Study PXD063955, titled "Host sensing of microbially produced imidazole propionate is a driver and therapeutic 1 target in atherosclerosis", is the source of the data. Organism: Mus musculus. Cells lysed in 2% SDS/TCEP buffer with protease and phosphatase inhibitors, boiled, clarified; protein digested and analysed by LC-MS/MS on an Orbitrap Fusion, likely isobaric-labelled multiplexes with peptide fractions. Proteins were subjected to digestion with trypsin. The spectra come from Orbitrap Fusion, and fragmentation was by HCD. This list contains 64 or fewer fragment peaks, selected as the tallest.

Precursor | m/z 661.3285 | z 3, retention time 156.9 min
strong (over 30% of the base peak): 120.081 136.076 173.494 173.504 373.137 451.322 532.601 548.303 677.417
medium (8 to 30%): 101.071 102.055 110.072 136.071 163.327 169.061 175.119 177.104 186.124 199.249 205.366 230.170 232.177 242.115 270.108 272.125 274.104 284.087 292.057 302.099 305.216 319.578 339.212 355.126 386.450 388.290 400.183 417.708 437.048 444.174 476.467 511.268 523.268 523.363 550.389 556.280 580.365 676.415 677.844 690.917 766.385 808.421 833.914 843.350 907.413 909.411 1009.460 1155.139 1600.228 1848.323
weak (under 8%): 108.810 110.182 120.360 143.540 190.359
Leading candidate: (ac)-SGDAAAEQAAEYVPEK(tmtpro) (highly likely)
Molecular formula: C79[13C]7H133N19[15N]2O32; Precursor mass error: +1.8 ppm; Intensity explained: 41%; Bond coverage: 7 of 15; Observed mass: 1980.964 Da; Order not fixed by the main ion series: S1-D3, A6-A9, A10-V13
Peaks accounted for: y3 (677.417), y1 (451.322), immonium Y (136.076), b4 (373.137), tag ion (305.216), b3 (302.099), y3(2+) (339.212), b5 (444.174), y2 (580.365), b9 (843.350), internal-AAE (272.125), b4-18 (355.126), internal-AAEQ (400.183), a3 (274.104), b2-18 (169.061), a1 (102.055), b3-18 (284.087), immonium Q (101.071)